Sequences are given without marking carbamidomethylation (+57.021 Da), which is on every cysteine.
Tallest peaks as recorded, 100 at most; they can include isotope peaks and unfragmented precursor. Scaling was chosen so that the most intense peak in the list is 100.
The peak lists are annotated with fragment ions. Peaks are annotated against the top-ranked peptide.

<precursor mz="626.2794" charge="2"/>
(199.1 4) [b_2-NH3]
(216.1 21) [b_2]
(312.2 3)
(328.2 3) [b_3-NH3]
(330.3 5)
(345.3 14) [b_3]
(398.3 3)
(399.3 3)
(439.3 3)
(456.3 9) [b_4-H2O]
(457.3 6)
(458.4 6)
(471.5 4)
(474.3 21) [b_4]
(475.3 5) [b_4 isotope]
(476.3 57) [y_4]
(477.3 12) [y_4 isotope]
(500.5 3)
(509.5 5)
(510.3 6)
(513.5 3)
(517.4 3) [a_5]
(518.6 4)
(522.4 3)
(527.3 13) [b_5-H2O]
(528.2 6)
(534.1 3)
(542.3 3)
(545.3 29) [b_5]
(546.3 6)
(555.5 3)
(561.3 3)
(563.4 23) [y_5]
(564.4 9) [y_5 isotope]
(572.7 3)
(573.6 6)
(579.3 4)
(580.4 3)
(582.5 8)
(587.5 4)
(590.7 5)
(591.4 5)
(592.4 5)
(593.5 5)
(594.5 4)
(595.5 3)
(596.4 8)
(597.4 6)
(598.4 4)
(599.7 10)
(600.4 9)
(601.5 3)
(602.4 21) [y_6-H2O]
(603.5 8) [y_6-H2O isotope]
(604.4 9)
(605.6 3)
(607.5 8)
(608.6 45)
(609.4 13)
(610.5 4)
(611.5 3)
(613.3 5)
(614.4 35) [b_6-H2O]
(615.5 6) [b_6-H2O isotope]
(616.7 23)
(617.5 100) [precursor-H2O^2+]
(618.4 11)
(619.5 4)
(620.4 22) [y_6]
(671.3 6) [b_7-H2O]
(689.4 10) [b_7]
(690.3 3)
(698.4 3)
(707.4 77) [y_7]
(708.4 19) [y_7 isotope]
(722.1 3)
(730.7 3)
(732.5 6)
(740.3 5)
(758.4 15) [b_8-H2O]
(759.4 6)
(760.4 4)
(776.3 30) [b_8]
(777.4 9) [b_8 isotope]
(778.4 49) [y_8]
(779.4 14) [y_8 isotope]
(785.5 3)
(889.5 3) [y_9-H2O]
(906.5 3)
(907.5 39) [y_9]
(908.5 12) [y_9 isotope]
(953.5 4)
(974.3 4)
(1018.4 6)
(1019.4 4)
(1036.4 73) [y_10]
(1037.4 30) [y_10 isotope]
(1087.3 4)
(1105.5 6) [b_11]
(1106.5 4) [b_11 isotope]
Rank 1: SQEEASGSPTMK (near certain)
PTMs: none | Calculated mass: 1250.5449 Da | Bond coverage: 8 of 11 | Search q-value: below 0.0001 | Neutral mass: 1250.544 Da | Residues the ladder does not order: S1-Q2, P9-M11

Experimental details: The sample is from Magallana gigas. Sample conditions: material: gill mitochondria; extract: phosphoprotein-enriched mitochondrial proteins. The proteins underwent trypsin digestion. Fragments were measured at unit resolution, so match them within 0.5 m/z.